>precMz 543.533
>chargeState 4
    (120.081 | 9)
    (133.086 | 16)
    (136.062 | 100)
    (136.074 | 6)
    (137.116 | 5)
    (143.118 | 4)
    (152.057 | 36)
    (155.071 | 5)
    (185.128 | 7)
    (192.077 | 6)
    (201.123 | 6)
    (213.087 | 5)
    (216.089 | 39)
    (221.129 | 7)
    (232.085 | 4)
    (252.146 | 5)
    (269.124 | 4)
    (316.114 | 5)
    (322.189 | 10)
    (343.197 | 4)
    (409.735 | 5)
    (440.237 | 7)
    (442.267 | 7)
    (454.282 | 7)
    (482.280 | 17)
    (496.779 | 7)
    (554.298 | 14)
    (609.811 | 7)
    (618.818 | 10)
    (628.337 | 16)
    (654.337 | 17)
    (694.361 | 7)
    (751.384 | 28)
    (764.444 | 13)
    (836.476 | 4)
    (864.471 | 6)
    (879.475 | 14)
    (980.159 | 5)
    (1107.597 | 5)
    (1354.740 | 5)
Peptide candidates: {"AR[Label:13C(6)15N(4)]PFPDGLAEDIDK[Label:13C(6)15N(2)]GEVSAR[Label:13C(6)15N(4)]": "very high, 99%"}
Molecular formula: C74[13C]18H147N17[15N]10O32
Monoisotopic mass: 2170.1013 Da
Share of listed intensity explained: 47%
Bond coverage: 13 of 19
From protein: Elongation factor 2 (EEF2, P13639)
Position in protein: 606-625
Order not fixed by the main ion series: A1-F4, P5-D6, G15-E16, S18-A19
Peaks accounted for:
y1: 185.13
y3: 343.20
y4: 442.27
y6: 628.34
y7: 764.44
y8: 879.48
y8++: 440.24
y9++: 496.78
y10: 1107.60
y10++: 554.30
y11++: 618.82
y12++: 654.34
b4: 482.28
b6: 694.36
b7: 751.38
b8: 864.47
y11-H2O++: 609.81
b2-NH3: 221.13
a4: 454.28
a8: 836.48
int(PD): 213.09
int(DK[Label:13C(6)15N(2)]): 252.15
int(AED): 316.11
imm F: 120.08

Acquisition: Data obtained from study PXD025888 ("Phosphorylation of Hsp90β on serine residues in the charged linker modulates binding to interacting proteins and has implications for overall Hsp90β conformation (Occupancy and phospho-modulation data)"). Derived from Homo sapiens. These spectra were measured on Orbitrap Fusion.